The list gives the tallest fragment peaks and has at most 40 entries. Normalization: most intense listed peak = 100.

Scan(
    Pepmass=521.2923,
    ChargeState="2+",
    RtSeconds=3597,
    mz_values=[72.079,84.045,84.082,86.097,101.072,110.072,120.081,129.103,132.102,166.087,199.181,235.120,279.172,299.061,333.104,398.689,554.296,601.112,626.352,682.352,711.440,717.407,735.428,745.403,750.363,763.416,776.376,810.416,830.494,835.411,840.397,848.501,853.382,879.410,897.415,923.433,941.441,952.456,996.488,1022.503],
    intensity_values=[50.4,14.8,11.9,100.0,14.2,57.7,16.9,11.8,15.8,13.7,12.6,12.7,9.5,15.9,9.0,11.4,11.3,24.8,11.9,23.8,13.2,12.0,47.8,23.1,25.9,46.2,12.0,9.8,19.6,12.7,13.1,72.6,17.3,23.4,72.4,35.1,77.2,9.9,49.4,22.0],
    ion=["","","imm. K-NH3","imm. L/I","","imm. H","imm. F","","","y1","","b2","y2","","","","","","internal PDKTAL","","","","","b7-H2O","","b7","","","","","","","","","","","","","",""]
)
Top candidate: HPDKTALIF
How sure: probable, 90%
Chemical formula: C49H76N12O13
Calculated mass: 1040.5655 Da
Explained intensity: 29%
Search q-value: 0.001
Protein match: Long-chain fatty acid transport protein 4 (SLC27A4, Q6P1M0)
Organism: Homo sapiens
Precursor neutral mass: 1040.570 Da

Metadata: Taxon: Homo sapiens. Sample conditions: extract: MHC class I immunoprecipitated peptides. The peptides were not produced by a protease digestion step. Instrument: orbitrap.